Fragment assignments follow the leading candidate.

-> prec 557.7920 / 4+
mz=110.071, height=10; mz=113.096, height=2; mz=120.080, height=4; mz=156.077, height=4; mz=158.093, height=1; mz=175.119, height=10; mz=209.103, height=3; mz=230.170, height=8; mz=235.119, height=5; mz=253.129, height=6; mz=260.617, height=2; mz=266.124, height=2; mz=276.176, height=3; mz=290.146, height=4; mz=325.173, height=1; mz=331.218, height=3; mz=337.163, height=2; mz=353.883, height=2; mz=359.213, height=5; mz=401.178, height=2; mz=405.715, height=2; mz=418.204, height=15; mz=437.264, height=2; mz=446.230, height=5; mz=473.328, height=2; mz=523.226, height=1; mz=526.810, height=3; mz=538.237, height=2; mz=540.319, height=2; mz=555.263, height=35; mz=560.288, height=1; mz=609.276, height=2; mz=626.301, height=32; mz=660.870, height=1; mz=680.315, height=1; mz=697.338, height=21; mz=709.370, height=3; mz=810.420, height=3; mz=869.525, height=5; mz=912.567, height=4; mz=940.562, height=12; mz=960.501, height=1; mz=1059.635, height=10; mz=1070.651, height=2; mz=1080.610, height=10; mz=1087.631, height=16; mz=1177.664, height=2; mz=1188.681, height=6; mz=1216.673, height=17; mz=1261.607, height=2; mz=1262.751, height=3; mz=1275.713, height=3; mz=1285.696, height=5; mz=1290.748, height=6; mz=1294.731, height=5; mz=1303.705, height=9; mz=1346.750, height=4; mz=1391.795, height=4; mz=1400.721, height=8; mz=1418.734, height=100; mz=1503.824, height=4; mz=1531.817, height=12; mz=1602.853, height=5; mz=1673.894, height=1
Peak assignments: 175.119 -> y1 +R, 290.146 -> y2 +D, 418.204 -> y3 +Q, 555.263 -> y4 +H, 626.301 -> y5 +A, 697.338 -> y6 +A, 810.420 -> y7 +L, 405.715 -> y7^2+, 680.315 -> y12^2+, 869.525 -> b3 +(+229.16)-K(+229.16)H(+15.99)E, 940.562 -> b4 +A, 1087.631 -> b5 +F, 1216.673 -> b6 +E, 1303.705 -> b7 +S, 1418.734 -> b8 +D, 1531.817 -> b9 +L, 1602.853 -> b10 +A, 1673.894 -> b11 +A, 158.093 -> y1-NH3, 401.178 -> y3-NH3, 538.237 -> y4-NH3, 609.276 -> y5-NH3, 1285.696 -> b7-H2O, 1400.721 -> b8-H2O, 912.567 -> a4, 1059.635 -> a5, 1188.681 -> a6, 1275.713 -> a7, 1503.824 -> a9, 209.103 -> internal AH, 266.124 -> internal HQ, 337.163 -> internal AHQ, 110.071 -> H immonium, 120.080 -> F immonium, 230.170 -> tag ion
Peptide: (+229.16)-K(+229.16)H(+15.99)EAFESDLAAHQDR
Est. probability: 75%
Other candidates: anything else, probability 25%

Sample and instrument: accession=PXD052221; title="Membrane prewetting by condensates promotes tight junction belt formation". The biological material was derived from Canis lupus familiaris. Sample conditions: strain: MDCK-II. The protein sample was treated with trypsin for digestion. Acquisition instrument: Orbitrap Fusion Lumos.